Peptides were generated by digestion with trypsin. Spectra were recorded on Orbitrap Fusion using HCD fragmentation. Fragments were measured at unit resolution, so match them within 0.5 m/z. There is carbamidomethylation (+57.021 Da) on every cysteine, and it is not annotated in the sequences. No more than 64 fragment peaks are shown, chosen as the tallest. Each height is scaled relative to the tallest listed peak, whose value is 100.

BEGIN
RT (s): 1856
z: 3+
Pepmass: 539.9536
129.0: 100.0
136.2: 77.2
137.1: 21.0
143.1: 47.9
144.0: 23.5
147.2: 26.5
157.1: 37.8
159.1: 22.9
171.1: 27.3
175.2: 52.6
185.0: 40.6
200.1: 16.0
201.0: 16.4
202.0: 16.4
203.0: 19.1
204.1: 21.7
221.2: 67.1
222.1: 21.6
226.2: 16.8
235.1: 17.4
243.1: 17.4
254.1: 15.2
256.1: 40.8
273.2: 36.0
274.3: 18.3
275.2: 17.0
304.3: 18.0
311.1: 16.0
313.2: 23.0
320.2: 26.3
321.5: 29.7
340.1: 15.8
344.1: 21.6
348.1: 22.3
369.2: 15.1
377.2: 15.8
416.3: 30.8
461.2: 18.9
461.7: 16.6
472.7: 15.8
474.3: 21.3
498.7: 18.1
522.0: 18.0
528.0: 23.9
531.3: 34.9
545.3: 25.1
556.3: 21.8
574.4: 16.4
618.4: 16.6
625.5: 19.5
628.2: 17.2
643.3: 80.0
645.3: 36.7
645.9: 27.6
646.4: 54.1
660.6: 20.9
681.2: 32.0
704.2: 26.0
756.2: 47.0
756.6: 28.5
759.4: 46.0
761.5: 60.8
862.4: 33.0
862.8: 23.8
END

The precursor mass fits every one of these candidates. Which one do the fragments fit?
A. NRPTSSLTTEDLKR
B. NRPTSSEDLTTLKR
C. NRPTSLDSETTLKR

Choice A (NRPTSSLTTEDLKR). Matching b and y ions: 13 for A, 10 for B and 9 for C.

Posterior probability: 0.99
Assignments: b(6) at 643.3; b(2)²⁺ at 136.2; y(6) at 761.5; y(1) at 175.2; y(1)-H2O at 157.1; y(4) at 531.3; y(7) at 862.4; y(3) at 416.3; b(5) at 556.3; a(2) at 243.1; b(4)²⁺ at 235.1